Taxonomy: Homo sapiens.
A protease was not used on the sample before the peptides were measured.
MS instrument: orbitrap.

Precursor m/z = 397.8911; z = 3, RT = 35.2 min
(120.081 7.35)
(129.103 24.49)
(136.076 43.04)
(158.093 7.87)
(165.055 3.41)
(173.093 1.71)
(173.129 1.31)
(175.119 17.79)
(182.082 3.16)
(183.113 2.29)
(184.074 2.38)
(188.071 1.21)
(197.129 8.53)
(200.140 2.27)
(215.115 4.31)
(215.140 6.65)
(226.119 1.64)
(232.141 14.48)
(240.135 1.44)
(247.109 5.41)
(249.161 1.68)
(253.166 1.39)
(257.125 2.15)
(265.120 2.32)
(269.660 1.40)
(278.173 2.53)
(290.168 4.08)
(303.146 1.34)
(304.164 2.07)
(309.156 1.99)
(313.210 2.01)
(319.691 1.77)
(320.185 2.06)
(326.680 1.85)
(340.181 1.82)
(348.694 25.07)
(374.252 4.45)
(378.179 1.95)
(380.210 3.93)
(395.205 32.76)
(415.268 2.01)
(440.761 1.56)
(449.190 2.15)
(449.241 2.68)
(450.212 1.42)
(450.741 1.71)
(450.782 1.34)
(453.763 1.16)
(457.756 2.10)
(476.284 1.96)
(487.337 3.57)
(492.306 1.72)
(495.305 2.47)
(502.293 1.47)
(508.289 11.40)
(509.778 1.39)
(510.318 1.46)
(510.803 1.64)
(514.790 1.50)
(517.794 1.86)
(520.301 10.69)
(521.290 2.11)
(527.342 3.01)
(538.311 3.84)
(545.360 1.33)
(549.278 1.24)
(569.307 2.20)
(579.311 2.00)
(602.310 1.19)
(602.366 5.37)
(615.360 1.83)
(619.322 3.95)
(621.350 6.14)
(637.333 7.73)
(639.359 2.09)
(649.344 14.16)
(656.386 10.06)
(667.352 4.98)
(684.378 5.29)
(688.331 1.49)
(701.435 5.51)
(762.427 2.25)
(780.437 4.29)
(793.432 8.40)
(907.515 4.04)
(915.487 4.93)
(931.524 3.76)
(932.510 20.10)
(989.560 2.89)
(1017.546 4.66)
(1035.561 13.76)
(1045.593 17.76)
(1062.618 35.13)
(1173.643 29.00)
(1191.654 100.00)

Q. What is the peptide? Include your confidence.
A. ELRRELYGR (confidence 99%)

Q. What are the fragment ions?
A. 175.119 [y1]; 232.141 [y2]; 395.205 [y3]; 508.289 [y4]; 637.333 [y5]; 793.432 [y6]; 1062.618 [y8]; 278.173 [b4^2]; 684.378 [b5]; 1017.546 [b8]; 158.093 [y1-NH3]; 215.115 [y2-NH3]; 378.179 [y3-NH3]; 619.322 [y5-H2O]; 931.524 [y7-H2O]; 932.510 [y7-NH3]; 1045.593 [y8-NH3]; 538.311 [b4-NH3]; 269.660 [b4-NH3^2]; 667.352 [b5-NH3]; 780.437 [b6-NH3]; 215.140 [a2]; 656.386 [a5]; 989.560 [a8]; 313.210 [int. RR]; 136.076 [imm Y]

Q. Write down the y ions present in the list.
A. y1, y2, y3, y4, y5, y6 and y8.

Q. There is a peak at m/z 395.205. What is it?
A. m/z 395.205, ion y3, the last 3 residues (YGR), charge 1+.